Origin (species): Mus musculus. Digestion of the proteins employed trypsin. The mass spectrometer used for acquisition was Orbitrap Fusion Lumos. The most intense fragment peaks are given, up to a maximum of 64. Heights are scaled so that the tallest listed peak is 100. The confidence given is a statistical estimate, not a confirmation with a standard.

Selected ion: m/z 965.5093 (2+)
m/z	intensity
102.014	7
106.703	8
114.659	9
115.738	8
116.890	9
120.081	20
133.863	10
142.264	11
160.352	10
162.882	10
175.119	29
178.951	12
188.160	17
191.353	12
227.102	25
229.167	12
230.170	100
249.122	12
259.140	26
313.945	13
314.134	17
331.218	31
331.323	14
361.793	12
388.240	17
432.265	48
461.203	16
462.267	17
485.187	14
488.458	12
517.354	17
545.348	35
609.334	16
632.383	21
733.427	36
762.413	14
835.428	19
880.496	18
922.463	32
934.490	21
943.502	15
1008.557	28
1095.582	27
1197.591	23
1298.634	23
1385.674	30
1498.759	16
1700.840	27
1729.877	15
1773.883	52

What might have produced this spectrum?
(tmt)-TTLSTFQSPEFSVTR
Certainty: almost certain, 99%
Also possible: none in contention

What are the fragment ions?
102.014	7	?
106.703	8	?
114.659	9	?
115.738	8	?
116.890	9	?
120.081	20	F immonium
133.863	10	?
142.264	11	?
160.352	10	?
162.882	10	?
175.119	29	y(1)
178.951	12	?
188.160	17	?
191.353	12	?
227.102	25	int PE
229.167	12	?
230.170	100	cleaved tag
249.122	12	int TF
259.140	26	y(2)-NH3
313.945	13	?
314.134	17	int SPE
331.218	31	b(1)
331.323	14	?
361.793	12	?
388.240	17	?
432.265	48	b(2)
461.203	16	int SPEF
462.267	17	y(4)
485.187	14	?
488.458	12	?
517.354	17	a(3)
545.348	35	b(3)
609.334	16	y(5)
632.383	21	b(4)
733.427	36	b(5)
762.413	14	?
835.428	19	y(7)
880.496	18	b(6)
922.463	32	y(8)
934.490	21	?
943.502	15	?
1008.557	28	b(7)
1095.582	27	b(8)
1197.591	23	y(10)
1298.634	23	y(11)
1385.674	30	y(12)
1498.759	16	y(13)
1700.840	27	?
1729.877	15	?
1773.883	52	?

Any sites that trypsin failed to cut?
Zero missed sites.